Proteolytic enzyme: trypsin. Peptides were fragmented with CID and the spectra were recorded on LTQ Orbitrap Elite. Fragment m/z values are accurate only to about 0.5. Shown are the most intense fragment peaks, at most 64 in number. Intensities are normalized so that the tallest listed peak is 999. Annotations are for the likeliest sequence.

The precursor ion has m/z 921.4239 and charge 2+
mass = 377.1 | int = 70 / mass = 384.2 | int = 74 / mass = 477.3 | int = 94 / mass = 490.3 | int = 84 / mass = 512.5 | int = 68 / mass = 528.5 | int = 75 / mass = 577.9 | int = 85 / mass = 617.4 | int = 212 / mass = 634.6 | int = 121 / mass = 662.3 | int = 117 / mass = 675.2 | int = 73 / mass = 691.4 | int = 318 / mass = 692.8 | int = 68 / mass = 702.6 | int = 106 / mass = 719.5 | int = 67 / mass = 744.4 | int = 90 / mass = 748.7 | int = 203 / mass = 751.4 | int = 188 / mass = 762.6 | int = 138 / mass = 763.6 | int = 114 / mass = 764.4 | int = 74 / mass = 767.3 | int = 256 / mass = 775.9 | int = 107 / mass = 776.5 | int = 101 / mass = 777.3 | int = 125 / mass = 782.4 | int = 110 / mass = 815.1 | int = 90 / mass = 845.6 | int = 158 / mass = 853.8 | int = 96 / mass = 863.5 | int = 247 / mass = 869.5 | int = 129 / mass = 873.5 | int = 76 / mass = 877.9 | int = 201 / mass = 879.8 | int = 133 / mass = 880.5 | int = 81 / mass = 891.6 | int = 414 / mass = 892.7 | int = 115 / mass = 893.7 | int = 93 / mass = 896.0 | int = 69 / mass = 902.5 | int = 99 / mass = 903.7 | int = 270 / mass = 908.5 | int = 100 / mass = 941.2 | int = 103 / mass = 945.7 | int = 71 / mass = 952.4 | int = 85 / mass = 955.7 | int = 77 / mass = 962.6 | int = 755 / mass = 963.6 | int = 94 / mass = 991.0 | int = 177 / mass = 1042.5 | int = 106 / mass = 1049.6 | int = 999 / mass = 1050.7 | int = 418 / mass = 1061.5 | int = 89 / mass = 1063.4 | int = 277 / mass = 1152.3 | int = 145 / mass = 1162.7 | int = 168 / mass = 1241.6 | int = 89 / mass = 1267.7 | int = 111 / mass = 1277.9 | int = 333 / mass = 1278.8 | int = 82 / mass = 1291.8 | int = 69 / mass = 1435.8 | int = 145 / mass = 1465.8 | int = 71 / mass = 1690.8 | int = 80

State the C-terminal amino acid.
That is lysine (K).

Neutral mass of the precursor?
1840.833 Da, from (m/z − 1.00728) × 2.

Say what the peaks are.
490.3 (y4), 691.4 (y6), 762.6 (y7), 891.6 (y8), 962.6 (y9), 1049.6 (y10), 1162.7 (y11), 1277.9 (y12), 675.2 (y13^2), 1435.8 (y14), 880.5 (b8), 1465.8 (b14), 873.5 (y8-18), 945.7 (y9-17), 477.3 (b4-17), 662.3 (b6-18), 776.5 (b7-17), 863.5 (b8-17), 892.7 (y8 M+1), 963.6 (y9 M+1), 1050.7 (y10 M+1), 1278.8 (y12 M+1)

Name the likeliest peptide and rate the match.
YENSADLSAEANSITEK (confidence 99%)

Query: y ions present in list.
y4, y6, y7, y8, y9, y10, y11, y12, y13 and y14.

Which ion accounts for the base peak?
m/z: 1049.6 | Ion: y10 | Description: the last 10 residues (SAEANSITEK), charge 1+

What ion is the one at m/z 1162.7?
m/z 1162.7, ion y11, the last 11 residues (LSAEANSITEK), charge 1+.

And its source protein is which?
Cell wall-binding protein Cwp2 (KRQ00_002466, A0A9P3YSI6), residues 124 to 140 (shared; other genes: 3).